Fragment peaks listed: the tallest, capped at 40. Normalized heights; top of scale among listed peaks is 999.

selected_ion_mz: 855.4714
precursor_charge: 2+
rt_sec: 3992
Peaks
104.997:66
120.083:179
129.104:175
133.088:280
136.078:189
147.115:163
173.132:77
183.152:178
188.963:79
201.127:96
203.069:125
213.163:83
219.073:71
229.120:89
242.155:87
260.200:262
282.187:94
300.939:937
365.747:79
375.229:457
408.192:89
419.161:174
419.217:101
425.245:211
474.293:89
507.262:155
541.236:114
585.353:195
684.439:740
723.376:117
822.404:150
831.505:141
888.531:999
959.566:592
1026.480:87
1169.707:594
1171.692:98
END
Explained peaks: {"y1 +K": 147.115, "y2 +L": 260.200, "y3 +D": 375.229, "y4 +V": 474.293, "y6 +PL": 684.439, "y7 +F": 831.505, "y8 +G": 888.531, "y9 +A": 959.566, "y11 +PL": 1169.707, "y11++": 585.353, "b2 +DS": 203.069, "b6": 541.236, "b9 +PLA": 822.404, "y1-H2O": 129.104, "int(SL-CO)": 173.132, "int(SL)": 201.127, "int(LV)": 213.163, "int(DL)": 229.120, "int(LAG)": 242.155, "int(PLA)": 282.187, "int(PLVD)": 425.245, "imm F": 120.083}
First choice: DSLN(-17.03)AGPLAGFPLVDLK
ID confidence: likely, 70%
Observed mass: 1708.928 Da

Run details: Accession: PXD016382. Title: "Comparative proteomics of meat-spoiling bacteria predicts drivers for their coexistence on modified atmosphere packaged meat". Proteins were proteolysed with trypsin. Data were collected with HCD fragmentation on Q Exactive HF-X.